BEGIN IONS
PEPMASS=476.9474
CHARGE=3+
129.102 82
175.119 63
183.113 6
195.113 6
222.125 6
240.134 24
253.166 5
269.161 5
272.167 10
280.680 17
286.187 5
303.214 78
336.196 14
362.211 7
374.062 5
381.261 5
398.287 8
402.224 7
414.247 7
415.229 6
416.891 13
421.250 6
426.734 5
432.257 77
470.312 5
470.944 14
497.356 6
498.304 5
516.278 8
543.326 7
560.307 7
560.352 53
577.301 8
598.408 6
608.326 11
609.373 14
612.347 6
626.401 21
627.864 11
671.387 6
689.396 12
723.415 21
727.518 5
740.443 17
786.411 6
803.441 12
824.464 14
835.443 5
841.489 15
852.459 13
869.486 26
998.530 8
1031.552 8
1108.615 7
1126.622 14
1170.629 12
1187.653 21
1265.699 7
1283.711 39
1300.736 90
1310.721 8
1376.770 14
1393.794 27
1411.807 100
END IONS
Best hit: KLRVENEKEKR [near certain]
Calculated mass: 1427.8209 Da | Precursor mass error: -0.3 ppm | Backbone bonds with an ion: 10 of 10 | Peptide ends: one end was not made by the enzyme | Residues the ladder does not order: none
Annotated peaks: 1300.736 [y10], 303.214 [y2], 432.257 [y3], 175.119 [y1], 560.352 [y4], 1283.711 [y10-NH3], 869.486 [b7], 1187.653 [y9], 723.415 [b6-NH3], 626.401 [b5], 740.443 [b6], 280.680 [y4²⁺], 841.489 [a7], 1126.622 [b9], 336.196 [y5-H2O²⁺], 609.373 [b5-NH3], 470.944 [prec-H2O³⁺], 852.459 [b7-NH3], 1170.629 [y9-NH3], 689.396 [y5], 803.441 [y6], 627.864 [b10²⁺], 272.167 [y4-NH3²⁺], 398.287 [b3], 516.278 [y8²⁺], 1031.552 [y8], 402.224 [y6²⁺], 543.326 [y4-NH3], 362.211 [b6-NH3²⁺], 414.247 [y3-H2O], 1108.615 [b9-H2O], 786.411 [y6-NH3], 497.356 [b4], 598.408 [a5], 671.387 [y5-H2O], 415.229 [y3-NH3], 426.734 [b7-NH3²⁺], 286.187 [y2-NH3], 498.304 [int(LRVE)], 381.261 [b3-NH3]

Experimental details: Biological source: Caenorhabditis elegans. The sample: strain: syp-4::ha(ie29); gfp::cosa-1(meIs8); genotype: HA-tagged SYP-4, GFP-tagged COSA-1; material: meiotic nuclei from germline; time: young adult (48 hours after L1); medium: peptone-enriched nematode growth medium with E. coli OP50; treatment: bait: anti-HA antibody (SYP-4::HA); extract: anti-HA immunoprecipitation, in-gel digestion. For digestion, chymotrypsin was used.